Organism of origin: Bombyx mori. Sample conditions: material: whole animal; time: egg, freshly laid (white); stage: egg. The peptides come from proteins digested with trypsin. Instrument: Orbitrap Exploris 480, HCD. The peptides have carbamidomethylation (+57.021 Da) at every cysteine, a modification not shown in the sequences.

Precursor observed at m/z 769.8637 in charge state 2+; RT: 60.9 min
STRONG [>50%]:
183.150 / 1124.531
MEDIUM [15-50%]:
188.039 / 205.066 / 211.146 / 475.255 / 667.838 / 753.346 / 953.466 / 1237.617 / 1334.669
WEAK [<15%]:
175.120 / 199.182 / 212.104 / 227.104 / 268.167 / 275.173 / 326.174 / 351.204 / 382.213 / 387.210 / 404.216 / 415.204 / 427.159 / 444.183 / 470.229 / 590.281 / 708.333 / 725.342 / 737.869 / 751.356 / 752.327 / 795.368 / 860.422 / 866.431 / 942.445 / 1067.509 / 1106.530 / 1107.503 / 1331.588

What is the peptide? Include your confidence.
- GM[+15.9949]PIGNSLYDAEGAK (99%)

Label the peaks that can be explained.
  275.173 y3 +GAK
  404.216 y4 +E
  475.255 y5 +A
  590.281 y6 +D
  753.346 y7 +Y
  866.431 y8 +L
  953.466 y9 +S
  1067.509 y10 +N
  1124.531 y11 +G
  1237.617 y12 +I
  1334.669 y13 +P
  667.838 y13(2+)
  205.066 b2 +GM[+15.9949]
  415.204 b4 +PI
  1107.503 y11-NH3
  351.204 b4-CH4SO
  387.210 a4
  737.869 precursor-CH4SO(2+)
  183.150 internal PI-CO
  211.146 internal PI
  268.167 internal PIG
  382.213 internal PIGN

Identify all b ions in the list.
b2 and b4.

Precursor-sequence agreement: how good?
+3.0 ppm, based on a calculated m/z of 769.8614.

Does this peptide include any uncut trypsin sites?
Missed cleavages: none.